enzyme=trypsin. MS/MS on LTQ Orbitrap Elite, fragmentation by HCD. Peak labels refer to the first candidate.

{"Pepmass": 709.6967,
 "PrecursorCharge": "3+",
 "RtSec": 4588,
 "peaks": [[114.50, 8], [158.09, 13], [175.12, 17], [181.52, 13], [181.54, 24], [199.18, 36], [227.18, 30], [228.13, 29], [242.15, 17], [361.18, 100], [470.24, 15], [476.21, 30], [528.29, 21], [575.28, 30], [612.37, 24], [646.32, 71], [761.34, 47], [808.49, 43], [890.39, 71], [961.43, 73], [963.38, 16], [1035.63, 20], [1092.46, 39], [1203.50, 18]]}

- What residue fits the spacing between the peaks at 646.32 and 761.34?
  The interval measures 115.02 and matches aspartate (D), residue mass 115.03.

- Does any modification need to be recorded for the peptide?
  No modification to report.

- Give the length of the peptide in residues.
  The peptide has 20 residues.

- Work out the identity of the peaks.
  {"y1": 175.12, "y3": 361.18, "y4": 476.21, "y5": 575.28, "y6": 646.32, "y7": 761.34, "y8": 890.39, "y9": 961.43, "y10": 1092.46, "b2": 227.18, "b6": 612.37, "b8": 808.49, "b10": 1035.63, "y1-NH3": 158.09, "y11-NH3": 1203.50, "a2": 199.18, "internal VQ": 228.13, "internal LQ": 242.15}

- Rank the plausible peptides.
  IILQGSPVVQMAEDAVDGER - very strong

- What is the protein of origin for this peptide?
  Complement C3 (C3, P01027), residues 980 to 999.

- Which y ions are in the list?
  y1, y3, y4, y5, y6, y7, y8, y9 and y10.

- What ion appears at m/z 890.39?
  At m/z 890.39 the ion is y8, which denotes the last 8 residues (EDAVDGER), charge 1+.

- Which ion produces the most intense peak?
  That's y3 at m/z 361.18, in other words the last 3 residues (GER), charge 1+.